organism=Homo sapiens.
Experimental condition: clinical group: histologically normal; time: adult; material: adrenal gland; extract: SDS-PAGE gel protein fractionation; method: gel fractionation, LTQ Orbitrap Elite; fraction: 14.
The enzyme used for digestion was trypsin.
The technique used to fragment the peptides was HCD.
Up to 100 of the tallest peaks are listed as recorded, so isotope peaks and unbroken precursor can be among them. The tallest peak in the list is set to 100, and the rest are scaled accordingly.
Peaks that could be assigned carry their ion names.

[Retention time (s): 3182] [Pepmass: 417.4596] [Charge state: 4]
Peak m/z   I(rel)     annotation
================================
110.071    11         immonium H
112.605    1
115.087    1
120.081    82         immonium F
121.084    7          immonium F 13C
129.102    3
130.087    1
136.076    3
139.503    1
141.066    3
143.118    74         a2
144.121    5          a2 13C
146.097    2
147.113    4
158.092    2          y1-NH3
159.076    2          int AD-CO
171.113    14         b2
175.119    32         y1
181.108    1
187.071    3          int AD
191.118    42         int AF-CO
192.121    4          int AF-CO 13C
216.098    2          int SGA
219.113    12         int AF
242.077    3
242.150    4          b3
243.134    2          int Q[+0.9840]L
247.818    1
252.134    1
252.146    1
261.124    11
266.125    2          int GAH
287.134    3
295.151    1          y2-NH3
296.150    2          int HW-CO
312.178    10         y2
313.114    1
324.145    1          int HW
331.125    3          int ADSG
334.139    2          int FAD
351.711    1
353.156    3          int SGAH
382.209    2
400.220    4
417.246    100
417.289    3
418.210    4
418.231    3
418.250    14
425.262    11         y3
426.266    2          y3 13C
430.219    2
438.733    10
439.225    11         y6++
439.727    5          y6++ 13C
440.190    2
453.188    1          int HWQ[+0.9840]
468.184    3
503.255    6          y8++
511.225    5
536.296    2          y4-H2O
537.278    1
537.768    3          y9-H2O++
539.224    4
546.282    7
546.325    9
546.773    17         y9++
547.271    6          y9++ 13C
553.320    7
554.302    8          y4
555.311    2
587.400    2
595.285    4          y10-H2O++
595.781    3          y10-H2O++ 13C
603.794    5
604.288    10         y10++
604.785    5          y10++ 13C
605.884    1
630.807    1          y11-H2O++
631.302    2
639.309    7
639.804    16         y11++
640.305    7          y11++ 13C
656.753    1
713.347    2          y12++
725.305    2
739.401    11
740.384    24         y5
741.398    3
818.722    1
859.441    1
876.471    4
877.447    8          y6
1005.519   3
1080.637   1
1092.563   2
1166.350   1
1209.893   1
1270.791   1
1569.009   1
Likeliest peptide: GIAFADSGAHWQ[+0.9840]LHR
Confidence: firm, 99%
Calculated monoisotopic mass: 1665.8012 Da
Precursor error: +4.9 ppm
Explained intensity: 63%
Backbone bonds with an ion: 12 of 14
Organism: Homo sapiens
Measured neutral mass: 1665.809 Da